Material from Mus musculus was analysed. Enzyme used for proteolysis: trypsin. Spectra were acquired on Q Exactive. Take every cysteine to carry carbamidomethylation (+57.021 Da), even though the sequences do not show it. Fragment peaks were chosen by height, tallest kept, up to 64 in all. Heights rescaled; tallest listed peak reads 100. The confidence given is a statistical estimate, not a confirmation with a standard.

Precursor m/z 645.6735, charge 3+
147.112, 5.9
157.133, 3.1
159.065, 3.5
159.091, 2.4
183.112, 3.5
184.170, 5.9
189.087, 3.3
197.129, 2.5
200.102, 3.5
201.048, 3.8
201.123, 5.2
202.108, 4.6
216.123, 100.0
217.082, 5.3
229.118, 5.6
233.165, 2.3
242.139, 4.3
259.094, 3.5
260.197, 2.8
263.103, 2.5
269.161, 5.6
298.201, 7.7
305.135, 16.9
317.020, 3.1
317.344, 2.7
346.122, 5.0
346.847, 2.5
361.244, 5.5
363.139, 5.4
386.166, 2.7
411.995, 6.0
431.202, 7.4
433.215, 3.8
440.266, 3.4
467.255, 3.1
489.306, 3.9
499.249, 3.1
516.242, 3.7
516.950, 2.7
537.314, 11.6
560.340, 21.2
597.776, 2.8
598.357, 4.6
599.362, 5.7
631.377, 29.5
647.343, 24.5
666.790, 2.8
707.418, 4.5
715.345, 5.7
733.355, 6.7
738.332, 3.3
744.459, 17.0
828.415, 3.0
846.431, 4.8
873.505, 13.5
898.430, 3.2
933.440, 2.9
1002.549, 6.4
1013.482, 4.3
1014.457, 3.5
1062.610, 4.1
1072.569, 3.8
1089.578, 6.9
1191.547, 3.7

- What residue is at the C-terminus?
  K = lysine.

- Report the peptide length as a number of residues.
  The peptide has 18 residues.

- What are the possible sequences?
  - LDAQASFLSEELAAQTIK | 99%

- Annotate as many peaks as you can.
  147.112: y1; 201.123: a2; 229.118: b2; 260.197: y2; 346.122: int. SEE; 361.244: y3; 386.166: int. DAQA; 489.306: y4; 499.249: b5; 560.340: y5; 631.377: y6; 715.345: b7-H2O; 733.355: b7; 744.459: y7; 828.415: b8-H2O; 846.431: b8; 873.505: y8; 1002.549: y9; 1089.578: y10; 1191.547: b11

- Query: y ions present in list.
  y1, y2, y3, y4, y5, y6, y7, y8, y9 and y10.

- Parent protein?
  Inter-alpha-trypsin inhibitor heavy chain H1 (Itih1, Q61702), residues 202 to 219.